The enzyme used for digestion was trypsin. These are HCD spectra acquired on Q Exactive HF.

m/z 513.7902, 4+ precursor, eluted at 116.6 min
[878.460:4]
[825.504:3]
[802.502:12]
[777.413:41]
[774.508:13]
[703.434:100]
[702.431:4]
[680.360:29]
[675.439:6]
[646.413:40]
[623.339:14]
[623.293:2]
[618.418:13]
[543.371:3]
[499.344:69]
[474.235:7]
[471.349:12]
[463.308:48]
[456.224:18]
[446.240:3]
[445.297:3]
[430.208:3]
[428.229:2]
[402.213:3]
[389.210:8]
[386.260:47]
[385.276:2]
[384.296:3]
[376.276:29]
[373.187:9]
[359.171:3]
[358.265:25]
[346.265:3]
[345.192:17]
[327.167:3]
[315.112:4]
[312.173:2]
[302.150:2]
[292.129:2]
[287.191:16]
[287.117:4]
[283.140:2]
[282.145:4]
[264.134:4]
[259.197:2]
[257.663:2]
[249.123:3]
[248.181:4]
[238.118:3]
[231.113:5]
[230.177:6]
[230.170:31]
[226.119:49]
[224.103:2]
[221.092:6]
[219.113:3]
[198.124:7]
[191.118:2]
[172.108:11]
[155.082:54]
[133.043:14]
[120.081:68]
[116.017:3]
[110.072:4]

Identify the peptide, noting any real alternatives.
(tmt)-GVLFGVPGAFTPGC(cam)SK(tmt)
Conf.: confident, 99%

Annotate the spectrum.
imm F 120.08
imm C(cam) 133.04
int. PG 155.08
int. AF-28 191.12
int. AF 219.11
int. PGA 226.12
intact tag 230.17
int. FT-18 231.11
int. FT 249.12
a1 259.20
b1 287.19
y3(2+) 312.17
int. PGC(cam) 315.11
a2 358.27
int. PGAF 373.19
y1 376.28
b2 386.26
y5(2+) 389.21
y2-18 445.30
y2 463.31
a3 471.35
int. PGAFT 474.24
b3 499.34
a4 618.42
y3 623.34
b4 646.41
a5 675.44
y4 680.36
b5 703.43
a6 774.51
y5 777.41
b6 802.50
y6 878.46

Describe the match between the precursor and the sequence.
The mass error is +1.8 ppm, as the calculated m/z is 513.7893.

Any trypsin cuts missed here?
Zero.

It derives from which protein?
Peroxiredoxin-5, mitochondrial (PRDX5, P30044), residues 87 to 102.

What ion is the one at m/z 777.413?
m/z 777.413 is y5: the last 5 residues (PGCSK), charge 1+.